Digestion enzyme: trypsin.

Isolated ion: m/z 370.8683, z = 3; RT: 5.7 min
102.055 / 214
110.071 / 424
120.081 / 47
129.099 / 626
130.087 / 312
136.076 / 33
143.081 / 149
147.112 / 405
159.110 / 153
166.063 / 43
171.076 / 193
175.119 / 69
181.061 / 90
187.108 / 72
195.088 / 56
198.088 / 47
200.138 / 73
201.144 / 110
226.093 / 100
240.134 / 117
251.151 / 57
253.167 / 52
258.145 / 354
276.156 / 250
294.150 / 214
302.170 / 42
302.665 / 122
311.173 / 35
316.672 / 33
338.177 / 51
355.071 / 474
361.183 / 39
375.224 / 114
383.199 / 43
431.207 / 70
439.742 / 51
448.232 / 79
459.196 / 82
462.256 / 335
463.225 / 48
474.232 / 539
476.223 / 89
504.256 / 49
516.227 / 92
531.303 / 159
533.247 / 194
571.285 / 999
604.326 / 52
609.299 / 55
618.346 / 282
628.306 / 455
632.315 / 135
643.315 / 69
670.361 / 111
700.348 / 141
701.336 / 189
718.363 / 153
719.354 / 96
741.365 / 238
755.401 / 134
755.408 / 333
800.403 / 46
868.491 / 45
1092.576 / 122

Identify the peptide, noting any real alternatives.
{"QNIHGVSVEK": "99%"}

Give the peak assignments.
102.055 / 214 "imm E"
110.071 / 424 "imm H"
120.081 / 47 "n/a"
129.099 / 626 "n/a"
130.087 / 312 "y1-NH3"
136.076 / 33 "n/a"
143.081 / 149 "n/a"
147.112 / 405 "y1"
159.110 / 153 "n/a"
166.063 / 43 "n/a"
171.076 / 193 "n/a"
175.119 / 69 "n/a"
181.061 / 90 "n/a"
187.108 / 72 "n/a"
195.088 / 56 "n/a"
198.088 / 47 "n/a"
200.138 / 73 "n/a"
201.144 / 110 "n/a"
226.093 / 100 "n/a"
240.134 / 117 "n/a"
251.151 / 57 "n/a"
253.167 / 52 "n/a"
258.145 / 354 "y2-H2O"
276.156 / 250 "y2"
294.150 / 214 "n/a"
302.170 / 42 "n/a"
302.665 / 122 "n/a"
311.173 / 35 "n/a"
316.672 / 33 "n/a"
338.177 / 51 "n/a"
355.071 / 474 "n/a"
361.183 / 39 "n/a"
375.224 / 114 "y3"
383.199 / 43 "n/a"
431.207 / 70 "n/a"
439.742 / 51 "n/a"
448.232 / 79 "n/a"
459.196 / 82 "n/a"
462.256 / 335 "y4"
463.225 / 48 "n/a"
474.232 / 539 "b9-NH3^2"
476.223 / 89 "b4-NH3"
504.256 / 49 "n/a"
516.227 / 92 "n/a"
531.303 / 159 "n/a"
533.247 / 194 "b5-NH3"
571.285 / 999 "n/a"
604.326 / 52 "n/a"
609.299 / 55 "n/a"
618.346 / 282 "y6"
628.306 / 455 "n/a"
632.315 / 135 "b6-NH3"
643.315 / 69 "n/a"
670.361 / 111 "n/a"
700.348 / 141 "n/a"
701.336 / 189 "n/a"
718.363 / 153 "b7-H2O"
719.354 / 96 "b7-NH3"
741.365 / 238 "n/a"
755.401 / 134 "n/a"
755.408 / 333 "y7"
800.403 / 46 "n/a"
868.491 / 45 "y8"
1092.576 / 122 "n/a"

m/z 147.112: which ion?
That's y1 at m/z 147.112, in other words the last residue (K), charge 1+.